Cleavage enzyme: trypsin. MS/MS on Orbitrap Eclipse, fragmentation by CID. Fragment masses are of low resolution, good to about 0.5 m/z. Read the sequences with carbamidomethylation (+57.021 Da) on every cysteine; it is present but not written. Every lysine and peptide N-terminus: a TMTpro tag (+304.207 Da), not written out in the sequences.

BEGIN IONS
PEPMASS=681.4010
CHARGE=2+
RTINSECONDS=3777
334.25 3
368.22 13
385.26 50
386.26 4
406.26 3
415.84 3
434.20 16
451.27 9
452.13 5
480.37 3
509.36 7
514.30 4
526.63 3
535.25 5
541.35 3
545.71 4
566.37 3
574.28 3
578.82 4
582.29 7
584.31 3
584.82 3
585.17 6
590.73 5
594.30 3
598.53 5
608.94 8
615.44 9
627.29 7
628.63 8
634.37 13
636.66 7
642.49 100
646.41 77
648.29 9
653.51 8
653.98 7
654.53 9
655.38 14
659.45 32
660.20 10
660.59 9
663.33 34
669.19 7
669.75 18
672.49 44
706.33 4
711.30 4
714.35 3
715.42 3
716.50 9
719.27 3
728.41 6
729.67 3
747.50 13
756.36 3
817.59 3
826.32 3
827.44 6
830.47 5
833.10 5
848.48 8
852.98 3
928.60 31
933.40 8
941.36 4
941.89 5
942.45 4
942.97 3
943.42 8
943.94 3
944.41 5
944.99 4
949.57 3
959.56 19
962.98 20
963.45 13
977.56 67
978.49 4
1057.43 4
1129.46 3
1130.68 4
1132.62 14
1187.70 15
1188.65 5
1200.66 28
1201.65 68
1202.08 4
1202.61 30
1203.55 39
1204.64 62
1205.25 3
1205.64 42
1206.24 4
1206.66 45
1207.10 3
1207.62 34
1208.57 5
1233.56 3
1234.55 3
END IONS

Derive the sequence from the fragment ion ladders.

The 2+ precursor ion, m/z 681.4010, has neutral mass 1360.787 Da.

y ions in order from the C-terminus, measured from water plus a proton (19.018):
y(n) 385.26: +366.24 = a gap, not read here
y(n) 514.30: +129.04 = E
y(n) 615.44: +101.14 = T
y(n) 728.41: +112.97 = L/I
y(n) 827.44: +99.03 = V
y(n) 928.60: +101.16 = T
From the last y ion to the whole peptide (MH+): 433.19 = E with the terminal +304.21

b-ion series, N-terminus onward, starting at 1.007 (a proton):
b1 434.20: +433.19 = E with the terminal +304.21
b2 535.25: +101.05 = T
b3 634.37: +99.12 = V
b4 747.50: +113.13 = L/I
b5 848.48: +100.98 = T
b6 977.56: +129.08 = E
b8 1187.70: +210.14 = possibly L/I + P
Remaining mass between the last b ion and MH+ - H2O: 156.08 = R

Sequence with mass gaps: ETVLTE[210.14 Da]R. I and L are not distinguished.

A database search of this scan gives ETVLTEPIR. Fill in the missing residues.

The gap of 210.14 is PI, calculated 210.137.
Whole peptide: calculated 1360.789 Da, measured 1360.787.

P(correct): 0.99
Peaks accounted for:
mz,ion
977.56,b6
385.26,y3
672.49,p-18(2+)
928.60,y8
959.56,b6-18
434.20,b1
1187.70,b8
368.22,y3-17
747.50,b4
634.37,b3
615.44,y5
848.48,b5
827.44,y7
728.41,y6
535.25,b2
830.47,b5-18
1188.65,b8 13C
978.49,b6 13C
514.30,y4
386.26,y3 13C
406.26,a1
949.57,a6